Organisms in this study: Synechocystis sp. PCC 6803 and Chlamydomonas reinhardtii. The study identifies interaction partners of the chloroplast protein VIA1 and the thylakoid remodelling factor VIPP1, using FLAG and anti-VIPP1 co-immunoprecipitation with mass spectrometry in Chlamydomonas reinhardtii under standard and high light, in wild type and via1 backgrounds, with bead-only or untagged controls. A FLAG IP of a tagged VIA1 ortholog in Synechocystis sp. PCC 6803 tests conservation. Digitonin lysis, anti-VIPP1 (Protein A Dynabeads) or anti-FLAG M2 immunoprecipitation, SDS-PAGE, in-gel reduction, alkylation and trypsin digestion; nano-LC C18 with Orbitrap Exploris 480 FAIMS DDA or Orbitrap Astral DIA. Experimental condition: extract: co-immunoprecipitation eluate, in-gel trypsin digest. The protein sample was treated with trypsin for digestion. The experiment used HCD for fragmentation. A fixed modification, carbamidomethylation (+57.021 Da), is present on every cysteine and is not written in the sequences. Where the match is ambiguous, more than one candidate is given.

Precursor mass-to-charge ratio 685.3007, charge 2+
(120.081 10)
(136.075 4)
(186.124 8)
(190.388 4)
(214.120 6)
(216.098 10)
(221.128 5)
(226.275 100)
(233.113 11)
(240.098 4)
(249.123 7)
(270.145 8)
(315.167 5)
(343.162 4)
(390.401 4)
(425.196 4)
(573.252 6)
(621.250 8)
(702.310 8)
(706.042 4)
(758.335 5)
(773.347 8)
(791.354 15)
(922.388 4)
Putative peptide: FTEQDVAMTNVD (confidence 0.90)
Mods: none
Theoretical neutral mass: 1368.5867 Da
Matched intensity: 34%
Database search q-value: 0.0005
From protein: Uncharacterized protein (CHLRE_01g040000v5, A8HMG7)
Position in protein: 134-145
Species: Chlamydomonas reinhardtii
Measured neutral mass: 1368.587 Da
Fragment assignments:
233.113  y2 +VD
249.123  b2 +FT
621.250  b5 +EQD
791.354  b7 +VA
922.388  b8 +M
702.310  b6-H2O
773.347  b7-H2O
221.128  a2
315.167  internal TNV
343.162  internal QDV
120.081  Imm-F